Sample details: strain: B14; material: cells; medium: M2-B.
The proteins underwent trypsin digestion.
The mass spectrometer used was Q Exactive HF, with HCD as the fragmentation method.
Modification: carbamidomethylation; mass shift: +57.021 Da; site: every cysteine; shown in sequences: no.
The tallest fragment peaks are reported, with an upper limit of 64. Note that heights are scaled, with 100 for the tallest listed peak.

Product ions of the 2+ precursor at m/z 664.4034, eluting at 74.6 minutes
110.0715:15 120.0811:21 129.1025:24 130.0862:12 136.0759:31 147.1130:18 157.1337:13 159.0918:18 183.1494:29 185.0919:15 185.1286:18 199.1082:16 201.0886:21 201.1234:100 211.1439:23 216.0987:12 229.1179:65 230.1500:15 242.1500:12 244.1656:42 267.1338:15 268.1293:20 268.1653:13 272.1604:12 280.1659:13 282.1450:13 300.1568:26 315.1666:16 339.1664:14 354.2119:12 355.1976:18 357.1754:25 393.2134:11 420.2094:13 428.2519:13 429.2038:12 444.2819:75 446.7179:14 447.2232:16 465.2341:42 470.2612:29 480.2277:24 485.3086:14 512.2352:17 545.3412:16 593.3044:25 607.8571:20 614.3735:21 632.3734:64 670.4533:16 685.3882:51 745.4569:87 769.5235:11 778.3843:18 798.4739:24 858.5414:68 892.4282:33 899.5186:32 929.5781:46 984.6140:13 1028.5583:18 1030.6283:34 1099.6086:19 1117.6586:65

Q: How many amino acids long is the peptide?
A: The peptide is 13 residues long.

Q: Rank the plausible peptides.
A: LPSTAILSSIVAR
Match confidence: very strong

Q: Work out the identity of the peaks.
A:
545.3412	y5
632.3734	y6
745.4569	y7
858.5414	y8
929.5781	y9
1030.6283	y10
1117.6586	y11
607.8571	y12^2
211.1439	b2
470.2612	b5
280.1659	b3-H2O
183.1494	a2
357.1754	PSTA internal
Probable co-eluting peptide: DLAETIAELQPK, 2+, precursor 664.36. Ions: y1 147.1130, b2 229.1179, y2 244.1656, b3 300.1568, y4 485.3086, y6 685.3882, y7 798.4739, y8 899.5186, y9 1028.5583